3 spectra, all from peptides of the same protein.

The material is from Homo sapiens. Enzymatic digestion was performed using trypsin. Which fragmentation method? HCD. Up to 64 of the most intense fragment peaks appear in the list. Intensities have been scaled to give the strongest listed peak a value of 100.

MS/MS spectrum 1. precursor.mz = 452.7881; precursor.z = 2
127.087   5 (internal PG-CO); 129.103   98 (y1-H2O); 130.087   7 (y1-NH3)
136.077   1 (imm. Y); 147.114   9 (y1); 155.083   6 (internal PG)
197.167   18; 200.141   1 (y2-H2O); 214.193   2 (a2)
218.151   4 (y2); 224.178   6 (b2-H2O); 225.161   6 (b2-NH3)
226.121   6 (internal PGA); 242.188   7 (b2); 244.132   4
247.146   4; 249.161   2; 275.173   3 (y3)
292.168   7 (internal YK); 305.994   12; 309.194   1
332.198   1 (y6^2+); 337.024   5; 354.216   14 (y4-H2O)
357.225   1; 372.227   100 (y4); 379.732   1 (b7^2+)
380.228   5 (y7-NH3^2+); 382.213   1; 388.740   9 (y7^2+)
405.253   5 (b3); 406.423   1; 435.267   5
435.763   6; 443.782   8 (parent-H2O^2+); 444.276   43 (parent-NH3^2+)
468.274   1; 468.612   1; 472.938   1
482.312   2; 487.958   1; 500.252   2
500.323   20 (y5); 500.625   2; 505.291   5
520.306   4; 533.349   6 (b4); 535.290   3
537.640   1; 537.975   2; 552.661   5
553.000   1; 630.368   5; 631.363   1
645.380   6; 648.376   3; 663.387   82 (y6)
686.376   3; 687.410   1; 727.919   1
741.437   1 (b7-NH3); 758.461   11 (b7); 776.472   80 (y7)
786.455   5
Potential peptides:
1) KLYKPGAK [99%]

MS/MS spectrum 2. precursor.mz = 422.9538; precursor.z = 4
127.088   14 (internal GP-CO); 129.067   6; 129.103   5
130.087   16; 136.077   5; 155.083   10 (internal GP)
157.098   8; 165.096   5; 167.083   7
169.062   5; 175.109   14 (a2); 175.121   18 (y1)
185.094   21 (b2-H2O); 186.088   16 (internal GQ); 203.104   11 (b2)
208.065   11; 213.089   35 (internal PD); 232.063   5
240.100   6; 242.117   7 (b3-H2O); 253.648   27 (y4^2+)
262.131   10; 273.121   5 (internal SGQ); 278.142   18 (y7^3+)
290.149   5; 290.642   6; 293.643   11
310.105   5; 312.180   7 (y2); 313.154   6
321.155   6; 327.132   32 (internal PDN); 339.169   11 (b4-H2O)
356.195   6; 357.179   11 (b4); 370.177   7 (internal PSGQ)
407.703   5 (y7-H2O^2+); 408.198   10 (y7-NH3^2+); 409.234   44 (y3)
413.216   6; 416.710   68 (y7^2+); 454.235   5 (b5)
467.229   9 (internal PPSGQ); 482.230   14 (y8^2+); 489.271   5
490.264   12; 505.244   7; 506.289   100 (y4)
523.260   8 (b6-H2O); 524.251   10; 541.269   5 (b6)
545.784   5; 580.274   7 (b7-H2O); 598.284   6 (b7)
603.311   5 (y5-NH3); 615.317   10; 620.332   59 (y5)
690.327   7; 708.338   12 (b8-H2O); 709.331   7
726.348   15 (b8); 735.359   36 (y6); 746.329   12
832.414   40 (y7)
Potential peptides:
1) TTGPPSGQMPDNPPHR [99%]

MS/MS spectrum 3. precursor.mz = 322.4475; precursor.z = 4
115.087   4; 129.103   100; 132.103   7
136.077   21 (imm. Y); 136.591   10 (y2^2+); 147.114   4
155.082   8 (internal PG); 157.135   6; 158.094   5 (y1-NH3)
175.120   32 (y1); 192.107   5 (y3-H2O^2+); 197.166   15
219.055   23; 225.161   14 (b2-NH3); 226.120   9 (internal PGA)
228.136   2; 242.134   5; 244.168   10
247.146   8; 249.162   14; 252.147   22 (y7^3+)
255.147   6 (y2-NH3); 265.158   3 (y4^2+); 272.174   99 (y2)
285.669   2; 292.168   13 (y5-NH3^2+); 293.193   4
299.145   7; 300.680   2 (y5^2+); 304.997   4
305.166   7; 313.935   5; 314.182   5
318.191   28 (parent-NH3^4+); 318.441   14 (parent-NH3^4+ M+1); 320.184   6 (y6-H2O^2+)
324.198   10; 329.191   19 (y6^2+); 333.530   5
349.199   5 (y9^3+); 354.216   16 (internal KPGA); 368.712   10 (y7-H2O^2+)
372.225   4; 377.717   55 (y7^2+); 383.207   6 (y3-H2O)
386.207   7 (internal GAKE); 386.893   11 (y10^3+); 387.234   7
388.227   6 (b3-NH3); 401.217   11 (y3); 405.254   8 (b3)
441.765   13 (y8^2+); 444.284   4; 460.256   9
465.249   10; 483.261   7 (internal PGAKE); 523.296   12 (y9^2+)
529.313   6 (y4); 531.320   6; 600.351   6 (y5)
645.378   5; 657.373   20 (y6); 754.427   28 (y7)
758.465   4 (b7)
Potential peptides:
1) KLYKPGAKEPR [99%]

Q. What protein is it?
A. Neuferricin (CYB5D2, Q8WUJ1).

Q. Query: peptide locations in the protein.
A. KLYKPGAK (206-213), KLYKPGAKEPR (206-216), TTGPPSGQMPDNPPHR (222-237).

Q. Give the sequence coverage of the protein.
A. 10%, that is 27 of 264 residues.